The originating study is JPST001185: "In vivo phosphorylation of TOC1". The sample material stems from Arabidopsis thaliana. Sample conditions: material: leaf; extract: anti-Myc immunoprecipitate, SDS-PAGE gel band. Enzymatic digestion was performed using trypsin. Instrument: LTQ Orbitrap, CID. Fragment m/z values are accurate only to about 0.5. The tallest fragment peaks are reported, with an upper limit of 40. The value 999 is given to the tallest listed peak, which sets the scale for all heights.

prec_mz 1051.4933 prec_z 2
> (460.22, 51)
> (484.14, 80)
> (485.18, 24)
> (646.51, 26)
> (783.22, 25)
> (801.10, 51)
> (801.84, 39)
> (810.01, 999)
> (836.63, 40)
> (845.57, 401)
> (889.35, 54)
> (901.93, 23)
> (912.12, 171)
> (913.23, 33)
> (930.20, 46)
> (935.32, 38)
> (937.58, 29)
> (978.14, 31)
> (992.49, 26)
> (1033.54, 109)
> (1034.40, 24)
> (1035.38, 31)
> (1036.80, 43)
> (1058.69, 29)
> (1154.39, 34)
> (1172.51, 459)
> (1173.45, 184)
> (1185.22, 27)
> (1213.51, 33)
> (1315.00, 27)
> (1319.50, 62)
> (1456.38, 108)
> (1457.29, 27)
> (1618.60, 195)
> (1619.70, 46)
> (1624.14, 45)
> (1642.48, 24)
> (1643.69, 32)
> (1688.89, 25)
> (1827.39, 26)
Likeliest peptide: [Gln->pyro-Glu]-QTSLAPDSFPWNESVGQQK
Est. probability: 0.99
Modifications: cyclisation to pyroglutamate on the N-terminus
Precursor error: -1.5 ppm
Share of listed intensity explained: 80%
Bonds covered: 8 of 18
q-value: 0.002
Measured neutral mass: 2100.972 Da
Identified fragments: {"y14++": 810.01, "y10": 1172.51, "y15++": 845.57, "y14": 1618.60, "y10 M+1": 1173.45, "b9-H2O": 912.12, "b13": 1456.38, "b5": 484.14, "y11": 1319.50, "y8": 889.35, "y4": 460.22, "b9": 930.20, "y14 M+1": 1619.70, "y10-H2O": 1154.39, "b11": 1213.51, "b13 M+1": 1457.29, "b8": 783.22, "b5 M+1": 485.18, "y16++": 901.93}